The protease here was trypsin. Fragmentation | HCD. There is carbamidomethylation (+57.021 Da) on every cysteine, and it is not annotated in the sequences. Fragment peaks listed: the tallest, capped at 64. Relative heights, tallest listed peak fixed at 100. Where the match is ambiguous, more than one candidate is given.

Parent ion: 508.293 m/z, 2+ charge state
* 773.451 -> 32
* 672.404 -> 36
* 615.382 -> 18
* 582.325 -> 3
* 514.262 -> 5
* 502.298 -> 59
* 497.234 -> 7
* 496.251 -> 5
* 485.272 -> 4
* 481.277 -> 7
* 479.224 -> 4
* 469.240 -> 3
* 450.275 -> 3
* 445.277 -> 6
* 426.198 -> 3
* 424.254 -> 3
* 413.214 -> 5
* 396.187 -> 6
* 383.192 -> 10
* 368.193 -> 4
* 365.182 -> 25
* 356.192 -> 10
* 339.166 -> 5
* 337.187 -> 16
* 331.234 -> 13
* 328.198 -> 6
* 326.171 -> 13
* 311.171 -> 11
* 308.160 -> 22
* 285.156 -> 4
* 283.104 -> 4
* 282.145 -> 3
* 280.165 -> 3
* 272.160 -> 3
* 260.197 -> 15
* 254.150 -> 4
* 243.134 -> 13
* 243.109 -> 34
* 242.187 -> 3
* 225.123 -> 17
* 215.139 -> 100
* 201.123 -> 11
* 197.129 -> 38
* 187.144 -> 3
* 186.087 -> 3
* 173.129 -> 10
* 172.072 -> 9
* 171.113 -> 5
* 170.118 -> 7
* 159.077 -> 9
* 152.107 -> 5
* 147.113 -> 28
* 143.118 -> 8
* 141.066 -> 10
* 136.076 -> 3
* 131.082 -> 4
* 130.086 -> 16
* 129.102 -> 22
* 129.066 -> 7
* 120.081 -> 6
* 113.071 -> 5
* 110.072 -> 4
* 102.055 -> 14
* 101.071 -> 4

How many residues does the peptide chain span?
Number of residues: 10.

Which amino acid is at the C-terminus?
K, lysine.

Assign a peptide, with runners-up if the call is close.
ELTGLGNALK
ID confidence: 0.99

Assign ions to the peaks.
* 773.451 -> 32 [y_8]
* 672.404 -> 36 [y_7]
* 615.382 -> 18 [y_6]
* 582.325 -> 3 [?]
* 514.262 -> 5 [?]
* 502.298 -> 59 [y_5]
* 497.234 -> 7 [?]
* 496.251 -> 5 [?]
* 485.272 -> 4 [y_5-NH3]
* 481.277 -> 7 [?]
* 479.224 -> 4 [?]
* 469.240 -> 3 [?]
* 450.275 -> 3 [?]
* 445.277 -> 6 [y_4]
* 426.198 -> 3 [?]
* 424.254 -> 3 [?]
* 413.214 -> 5 [?]
* 396.187 -> 6 [?]
* 383.192 -> 10 [b_4-H2O]
* 368.193 -> 4 [?]
* 365.182 -> 25 [?]
* 356.192 -> 10 [int(LGNA)]
* 339.166 -> 5 [?]
* 337.187 -> 16 [?]
* 331.234 -> 13 [y_3]
* 328.198 -> 6 [?]
* 326.171 -> 13 [b_3-H2O]
* 311.171 -> 11 [?]
* 308.160 -> 22 [?]
* 285.156 -> 4 [int(LGN)]
* 283.104 -> 4 [?]
* 282.145 -> 3 [?]
* 280.165 -> 3 [?]
* 272.160 -> 3 [int(LTG)]
* 260.197 -> 15 [y_2]
* 254.150 -> 4 [int(LTG-H2O)]
* 243.134 -> 13 [b_2]
* 243.109 -> 34 [int(GNA)]
* 242.187 -> 3 [y_2-H2O]
* 225.123 -> 17 [b_2-H2O]
* 215.139 -> 100 [a_2]
* 201.123 -> 11 [?]
* 197.129 -> 38 [?]
* 187.144 -> 3 [?]
* 186.087 -> 3 [int(NA)]
* 173.129 -> 10 [?]
* 172.072 -> 9 [int(GN)]
* 171.113 -> 5 [int(GL)]
* 170.118 -> 7 [?]
* 159.077 -> 9 [int(TG)]
* 152.107 -> 5 [?]
* 147.113 -> 28 [y_1]
* 143.118 -> 8 [int(GL-CO)]
* 141.066 -> 10 [int(TG-H2O)]
* 136.076 -> 3 [?]
* 131.082 -> 4 [int(TG-CO)]
* 130.086 -> 16 [y_1-NH3]
* 129.102 -> 22 [y_1-H2O]
* 129.066 -> 7 [?]
* 120.081 -> 6 [?]
* 113.071 -> 5 [?]
* 110.072 -> 4 [?]
* 102.055 -> 14 [a_1]
* 101.071 -> 4 [?]